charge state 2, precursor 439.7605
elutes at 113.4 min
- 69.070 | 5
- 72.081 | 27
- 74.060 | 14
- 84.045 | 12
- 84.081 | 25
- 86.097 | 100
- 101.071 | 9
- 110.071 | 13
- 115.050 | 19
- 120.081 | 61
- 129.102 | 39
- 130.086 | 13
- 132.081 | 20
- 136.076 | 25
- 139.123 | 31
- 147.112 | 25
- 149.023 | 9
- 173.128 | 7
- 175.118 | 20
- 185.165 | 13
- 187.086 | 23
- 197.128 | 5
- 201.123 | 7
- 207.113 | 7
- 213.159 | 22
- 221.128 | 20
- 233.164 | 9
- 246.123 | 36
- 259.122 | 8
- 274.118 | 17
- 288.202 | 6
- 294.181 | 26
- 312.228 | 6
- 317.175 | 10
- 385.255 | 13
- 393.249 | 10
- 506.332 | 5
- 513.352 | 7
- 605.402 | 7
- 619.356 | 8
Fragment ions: 72.081 (immonium V), 84.081 (immonium K-NH3), 86.097 (immonium L/I), 120.081 (immonium F), 129.102 (y1-H2O), 130.086 (y1-NH3), 147.112 (y1), 185.165 (int. VI-CO), 213.159 (int. VI), 246.123 (a2), 274.118 (b2), 294.181 (y2), 312.228 (int. VIV), 393.249 (y3), 506.332 (y4), 605.402 (y5)
Match: SWVIVFK
Chance of being right: 99%
PTMs: none; Elemental formula: C45H67N9O9; Monoisotopic mass: 877.5062 Da; Error: +0.3 ppm; Share of listed intensity explained: 59%; Cleavages seen: 5 of 6; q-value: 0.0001; Protein: Putative phosphatidylinositol-binding clathrin assembly protein (A0A3Q0KRJ1); Order taken from the database: S1-W2

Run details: Sample: Schistosoma mansoni. Conditions of this sample: material: male head; time: adult, 45 days after mouse infection; sex: male. Digestion was done with trypsin.